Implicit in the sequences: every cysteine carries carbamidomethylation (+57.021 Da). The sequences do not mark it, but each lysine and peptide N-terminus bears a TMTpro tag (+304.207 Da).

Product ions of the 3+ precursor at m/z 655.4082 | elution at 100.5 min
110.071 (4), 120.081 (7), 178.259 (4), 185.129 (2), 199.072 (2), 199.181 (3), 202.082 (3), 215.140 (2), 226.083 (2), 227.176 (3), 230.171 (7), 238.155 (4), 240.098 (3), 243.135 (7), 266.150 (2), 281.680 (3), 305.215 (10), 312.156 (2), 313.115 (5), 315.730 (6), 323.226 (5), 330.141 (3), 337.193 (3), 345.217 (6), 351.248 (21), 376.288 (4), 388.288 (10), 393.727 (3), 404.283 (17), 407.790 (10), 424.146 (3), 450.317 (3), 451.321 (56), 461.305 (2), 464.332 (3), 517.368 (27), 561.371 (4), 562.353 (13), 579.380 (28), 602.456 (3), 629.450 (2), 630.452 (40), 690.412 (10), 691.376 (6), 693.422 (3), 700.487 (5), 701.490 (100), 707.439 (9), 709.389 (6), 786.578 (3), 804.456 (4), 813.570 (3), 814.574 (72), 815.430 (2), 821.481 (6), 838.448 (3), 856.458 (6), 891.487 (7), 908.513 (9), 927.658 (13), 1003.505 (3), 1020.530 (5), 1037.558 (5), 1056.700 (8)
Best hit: VLIALLESNQQK, 0.99
Elemental formula: C76[13C]14H156N18[15N]4O25; Calculated monoisotopic mass: 1963.1963 Da; Intensity explained: 75%; Backbone bonds with an ion: 11 of 11; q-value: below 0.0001; Residues whose order the peaks leave open: none
Marked peaks: 185.129: internal IA, 199.181: internal LI-CO, 202.082: internal SN, 215.140: internal LE-CO, 227.176: internal LI, 243.135: internal LE, 281.680: y2-NH3++, 305.215: whole tag, 330.141: internal SNQ, 376.288: a1, 404.283: b1, 451.321: y1, 517.368: b2, 561.371: y2-H2O, 562.353: y2-NH3, 579.380: y2, 602.456: a3, 630.452: b3, 690.412: y3-NH3, 701.490: b4, 707.439: y3, 786.578: a5, 804.456: y4-NH3, 814.574: b5, 821.481: y4, 891.487: y5-NH3, 908.513: y5, 927.658: b6, 1020.530: y6-NH3, 1037.558: y6, 1056.700: b7

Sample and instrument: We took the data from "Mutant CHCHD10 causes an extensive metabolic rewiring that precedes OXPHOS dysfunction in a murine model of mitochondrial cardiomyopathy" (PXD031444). In terms of species, the sample is from Mus musculus. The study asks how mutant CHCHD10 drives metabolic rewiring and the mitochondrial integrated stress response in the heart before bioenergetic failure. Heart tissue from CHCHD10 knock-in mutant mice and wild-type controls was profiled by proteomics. Sample conditions: material: heart. The digestion used trypsin. Spectra were acquired by HCD fragmentation; the instrument was Orbitrap Fusion Lumos.